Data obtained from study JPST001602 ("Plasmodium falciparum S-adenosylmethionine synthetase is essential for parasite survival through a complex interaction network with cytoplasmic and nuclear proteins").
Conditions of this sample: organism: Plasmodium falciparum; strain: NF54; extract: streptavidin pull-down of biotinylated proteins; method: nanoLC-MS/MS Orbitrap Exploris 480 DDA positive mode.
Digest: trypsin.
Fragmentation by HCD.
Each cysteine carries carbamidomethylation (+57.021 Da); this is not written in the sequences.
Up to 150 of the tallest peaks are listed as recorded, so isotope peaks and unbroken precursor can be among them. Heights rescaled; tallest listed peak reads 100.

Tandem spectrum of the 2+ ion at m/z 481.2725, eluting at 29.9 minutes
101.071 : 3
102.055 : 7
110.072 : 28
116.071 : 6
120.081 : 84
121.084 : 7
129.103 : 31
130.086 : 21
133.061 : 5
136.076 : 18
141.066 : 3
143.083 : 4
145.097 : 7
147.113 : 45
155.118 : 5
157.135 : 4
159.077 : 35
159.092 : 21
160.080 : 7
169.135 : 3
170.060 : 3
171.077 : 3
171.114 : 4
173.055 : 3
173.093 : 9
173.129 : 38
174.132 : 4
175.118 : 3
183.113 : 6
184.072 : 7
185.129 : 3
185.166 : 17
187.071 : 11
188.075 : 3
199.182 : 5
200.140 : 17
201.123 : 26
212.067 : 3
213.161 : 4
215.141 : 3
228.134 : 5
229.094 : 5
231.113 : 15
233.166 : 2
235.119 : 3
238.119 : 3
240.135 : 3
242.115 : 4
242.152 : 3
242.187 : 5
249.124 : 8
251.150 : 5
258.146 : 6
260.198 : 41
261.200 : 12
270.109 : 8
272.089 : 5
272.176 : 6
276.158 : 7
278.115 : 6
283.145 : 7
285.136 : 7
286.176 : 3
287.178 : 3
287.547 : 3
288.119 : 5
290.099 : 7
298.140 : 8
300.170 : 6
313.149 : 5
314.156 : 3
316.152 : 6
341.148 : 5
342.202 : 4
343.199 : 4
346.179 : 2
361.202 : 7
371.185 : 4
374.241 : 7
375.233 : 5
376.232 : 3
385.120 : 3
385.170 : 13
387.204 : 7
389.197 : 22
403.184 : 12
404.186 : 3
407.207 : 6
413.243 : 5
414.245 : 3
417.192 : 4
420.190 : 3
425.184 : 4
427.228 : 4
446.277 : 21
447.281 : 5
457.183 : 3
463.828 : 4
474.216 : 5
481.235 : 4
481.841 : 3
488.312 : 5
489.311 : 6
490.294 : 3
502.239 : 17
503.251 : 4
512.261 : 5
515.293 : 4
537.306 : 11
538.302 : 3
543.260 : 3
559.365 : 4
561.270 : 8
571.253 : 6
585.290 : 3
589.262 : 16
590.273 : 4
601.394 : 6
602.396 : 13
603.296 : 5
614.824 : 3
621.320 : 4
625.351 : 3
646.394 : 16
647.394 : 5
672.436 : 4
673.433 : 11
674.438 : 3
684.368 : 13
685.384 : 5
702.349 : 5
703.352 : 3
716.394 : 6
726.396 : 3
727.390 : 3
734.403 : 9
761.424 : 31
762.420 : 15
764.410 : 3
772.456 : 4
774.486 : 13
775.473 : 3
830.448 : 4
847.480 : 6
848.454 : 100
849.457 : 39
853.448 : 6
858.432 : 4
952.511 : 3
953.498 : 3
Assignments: 147.11 -> y1; 260.20 -> y2; 446.28 -> y3; 559.37 -> y4; 646.39 -> y5; 761.42 -> y6; 848.45 -> y7; 201.12 -> b2; 316.15 -> b3; 403.18 -> b4; 702.35 -> b6; 129.10 -> y1-18; 130.09 -> y1-17; 242.19 -> y2-18; 830.45 -> y7-18; 183.11 -> b2-18; 298.14 -> b3-18; 385.17 -> b4-18; 173.13 -> a2; 272.09 -> internal-SDS-18; 290.10 -> internal-SDS; 387.20 -> internal-SLW; 159.09 -> immonium W; 174.13 -> a2 13C; 261.20 -> y2 13C; 404.19 -> b4 13C; 447.28 -> y3 13C; 647.39 -> y5 13C; 703.35 -> b6 13C; 849.46 -> y7 13C
Sequence: ISDSLWIK (0.99)
Formula: C45H72N10O13
Theoretical neutral mass: 960.5280 Da
Explained intensity: 40%
Backbone bonds with an ion: 7 of 7
Residues whose order the peaks leave open: none